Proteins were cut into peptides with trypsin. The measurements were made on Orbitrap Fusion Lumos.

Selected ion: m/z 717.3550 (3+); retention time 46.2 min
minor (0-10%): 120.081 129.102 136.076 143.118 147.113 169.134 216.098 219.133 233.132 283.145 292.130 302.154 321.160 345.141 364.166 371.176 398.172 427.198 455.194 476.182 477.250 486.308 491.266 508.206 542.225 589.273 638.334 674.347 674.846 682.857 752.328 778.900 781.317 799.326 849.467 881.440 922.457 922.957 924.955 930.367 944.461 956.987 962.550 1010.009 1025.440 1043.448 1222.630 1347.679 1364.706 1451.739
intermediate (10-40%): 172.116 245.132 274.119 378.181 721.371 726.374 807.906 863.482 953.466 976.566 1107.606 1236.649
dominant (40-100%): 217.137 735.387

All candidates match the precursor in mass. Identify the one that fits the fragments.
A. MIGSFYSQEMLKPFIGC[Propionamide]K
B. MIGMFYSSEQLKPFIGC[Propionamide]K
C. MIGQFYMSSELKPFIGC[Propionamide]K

MIGSFYSQEMLKPFIGC[Propionamide]K, choice A.

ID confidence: 0.90
Annotated peaks:
120.08 → immonium F
129.10 → y1-H2O
136.08 → immonium Y
147.11 → y1
216.10 → int. SQ
217.14 → a2
245.13 → b2
274.12 → int. GSF-H2O
292.13 → int. GSF
302.15 → b3
321.16 → y2
345.14 → int. SQE
371.18 → b4-H2O
378.18 → y3
398.17 → int. SFY
455.19 → int. GSFY
476.18 → int. SQEM
486.31 → int. LKPF
491.27 → y4
508.21 → int. YSQE
638.33 → y5
674.35 → y11-NH3²⁺
674.85 → y11-NH3²⁺ isotope
682.86 → y11²⁺
726.37 → y12²⁺
735.39 → y6
807.91 → y13²⁺
863.48 → y7
881.44 → y14²⁺
924.96 → y15²⁺
944.46 → y16-H2O²⁺
953.47 → y16²⁺
976.57 → y8
1010.01 → y17²⁺
1025.44 → b9-H2O
1043.45 → b9
1107.61 → y9
1236.65 → y10
1347.68 → y11-NH3
1364.71 → y11
1451.74 → y12